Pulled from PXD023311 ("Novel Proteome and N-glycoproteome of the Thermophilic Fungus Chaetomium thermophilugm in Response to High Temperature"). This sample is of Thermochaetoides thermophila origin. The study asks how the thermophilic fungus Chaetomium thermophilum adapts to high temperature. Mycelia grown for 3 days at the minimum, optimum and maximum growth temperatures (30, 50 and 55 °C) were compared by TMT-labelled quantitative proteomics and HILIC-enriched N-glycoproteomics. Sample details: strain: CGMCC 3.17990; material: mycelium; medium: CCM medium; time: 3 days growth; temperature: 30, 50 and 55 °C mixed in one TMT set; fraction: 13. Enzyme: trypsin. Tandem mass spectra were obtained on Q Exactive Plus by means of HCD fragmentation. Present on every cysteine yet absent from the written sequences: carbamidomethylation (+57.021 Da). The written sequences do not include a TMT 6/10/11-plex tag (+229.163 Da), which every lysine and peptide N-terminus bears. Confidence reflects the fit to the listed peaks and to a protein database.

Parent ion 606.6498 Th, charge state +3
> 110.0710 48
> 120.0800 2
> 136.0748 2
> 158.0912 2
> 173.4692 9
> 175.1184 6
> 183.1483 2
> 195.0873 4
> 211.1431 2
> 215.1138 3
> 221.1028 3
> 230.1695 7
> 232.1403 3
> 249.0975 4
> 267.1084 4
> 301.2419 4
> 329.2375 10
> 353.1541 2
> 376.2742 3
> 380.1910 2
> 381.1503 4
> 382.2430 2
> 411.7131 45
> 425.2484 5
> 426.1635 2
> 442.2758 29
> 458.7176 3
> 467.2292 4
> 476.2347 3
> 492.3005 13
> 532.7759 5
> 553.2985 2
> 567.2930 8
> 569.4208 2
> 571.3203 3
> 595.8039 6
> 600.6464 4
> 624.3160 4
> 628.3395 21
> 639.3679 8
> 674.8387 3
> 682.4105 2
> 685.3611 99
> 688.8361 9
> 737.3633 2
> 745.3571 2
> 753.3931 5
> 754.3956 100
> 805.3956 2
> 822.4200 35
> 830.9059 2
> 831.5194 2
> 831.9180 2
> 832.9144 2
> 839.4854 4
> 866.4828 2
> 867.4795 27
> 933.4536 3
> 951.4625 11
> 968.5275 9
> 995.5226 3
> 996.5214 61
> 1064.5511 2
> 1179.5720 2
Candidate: VYFDIEHGGEPLGR 99%
Modified residues: only the fixed ones
Intensity explained: 93%
Bond coverage: 13 of 13
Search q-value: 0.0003
Species: Chaetomium thermophilum
Stretches of unproven order: none
Identified fragments: imm H 110.0710; imm F 120.0800; imm Y 136.0748; y1-NH3 158.0912; y1 175.1184; int(PL-CO) 183.1483; int(HG) 195.0873; int(PL) 211.1431; y2-NH3 215.1138; tag ion 230.1695; y2 232.1403; int(EH-H2O) 249.0975; int(EH) 267.1084; a1 301.2419; b1 329.2375; int(IEH) 380.1910; int(EHGG) 381.1503; y8++ 411.7131; y4-NH3 425.2484; int(YFD) 426.1635; y4 442.2758; y9-H2O++ 467.2292; y9++ 476.2347; b2 492.3005; y10++ 532.7759; b7++ 567.2930; y5 571.3203; b8++ 595.8039; precursor-H2O+++ 600.6464; b9++ 624.3160; y6 628.3395; b3 639.3679; y7 685.3611; b10++ 688.8361; b11++ 737.3633; y13++ 745.3571; b4 754.3956; y8-NH3 805.3956; y8 822.4200; a5 839.4854; b5 867.4795; y9-H2O 933.4536; y9 951.4625; a6 968.5275; b6 996.5214; y10 1064.5511; y11 1179.5720